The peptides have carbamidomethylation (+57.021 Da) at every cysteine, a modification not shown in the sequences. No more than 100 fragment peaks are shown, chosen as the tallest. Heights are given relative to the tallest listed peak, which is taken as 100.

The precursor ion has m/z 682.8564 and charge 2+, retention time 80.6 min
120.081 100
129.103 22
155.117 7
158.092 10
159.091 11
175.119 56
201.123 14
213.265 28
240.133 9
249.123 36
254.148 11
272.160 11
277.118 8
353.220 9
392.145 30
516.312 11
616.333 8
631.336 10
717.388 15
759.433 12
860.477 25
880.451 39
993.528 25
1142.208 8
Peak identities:
- 120.081: immonium F
- 158.092: y_1-NH3
- 175.119: y_1
- 249.123: a_2
- 277.118: b_2
- 392.145: b_3
- 516.312: y_4
- 631.336: y_5
- 759.433: y_6
- 860.477: y_7
Hits:
1. FEDLTKDLLDR, 0.99
Mods: none
Calculated mass: 1363.6983 Da
Precursor mass error: -0.1 ppm
Bond coverage: 7 of 10
Likely interfering peptide: LGTVLYTAAEGLR, 2+, precursor 682.38. Ions: b_3 272.160, y_7 717.388, y_8 880.451, y_9 993.528

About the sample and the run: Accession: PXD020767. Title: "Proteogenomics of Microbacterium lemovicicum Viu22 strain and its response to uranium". The sample under study is from Microbacterium sp. LEw-1055. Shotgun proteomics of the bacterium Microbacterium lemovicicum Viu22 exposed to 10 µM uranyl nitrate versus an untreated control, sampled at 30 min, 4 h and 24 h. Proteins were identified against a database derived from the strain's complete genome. Sample details: strain: Viu22. Protease for the digest: trypsin. Mass spectrometer used: Q Exactive HF.